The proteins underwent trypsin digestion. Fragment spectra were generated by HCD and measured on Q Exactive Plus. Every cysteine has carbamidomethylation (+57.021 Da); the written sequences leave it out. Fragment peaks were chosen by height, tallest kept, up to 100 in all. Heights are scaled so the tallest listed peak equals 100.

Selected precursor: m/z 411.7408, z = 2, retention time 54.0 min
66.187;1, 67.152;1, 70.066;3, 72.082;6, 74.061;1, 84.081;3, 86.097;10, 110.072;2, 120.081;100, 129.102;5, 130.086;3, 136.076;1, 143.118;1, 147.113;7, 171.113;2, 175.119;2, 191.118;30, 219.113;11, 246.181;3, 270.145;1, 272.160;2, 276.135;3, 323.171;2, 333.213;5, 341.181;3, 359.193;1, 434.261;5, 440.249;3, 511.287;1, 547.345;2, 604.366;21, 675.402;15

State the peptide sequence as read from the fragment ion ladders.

The precursor appears at m/z 411.7408 with charge 2+; its neutral mass is 821.467 Da.

Series: y; read from: C-terminus; start: water plus a proton (19.018):
y1 147.113: +128.095 = K
y2 246.181: +99.068 = V
y3 333.213: +87.032 = S
y4 434.261: +101.048 = T
y5 547.345: +113.084 = L/I
y6 604.366: +57.021 = G
y7 675.402: +71.036 = A
Remaining mass between the last y ion and MH+: 147.07 = F

For the b series, read from the N-terminus and start from a proton (1.007):
b2 219.113: +218.106 = tentatively A + F, order unknown
b3 276.135: +57.022 = G

The peptide in the match is FAGLTSVK, at 821.465 Da by calculation. Note that the steps do not separate L from I.

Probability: 0.99
Peaks accounted for: 120.081 (immonium F) | 191.118 (a2) | 604.366 (y6) | 675.402 (y7) | 219.113 (b2) | 86.097 (immonium L/I) | 147.113 (y1) | 72.082 (immonium V) | 129.102 (y1-18) | 434.261 (y4) | 333.213 (y3) | 246.181 (y2) | 84.081 (immonium K-17) | 130.086 (y1-17) | 276.135 (b3) | 171.113 (internal GL) | 547.345 (y5) | 272.160 (internal GLT) | 74.061 (immonium T) | 143.118 (internal GL-28) | 359.193 (internal GLTS)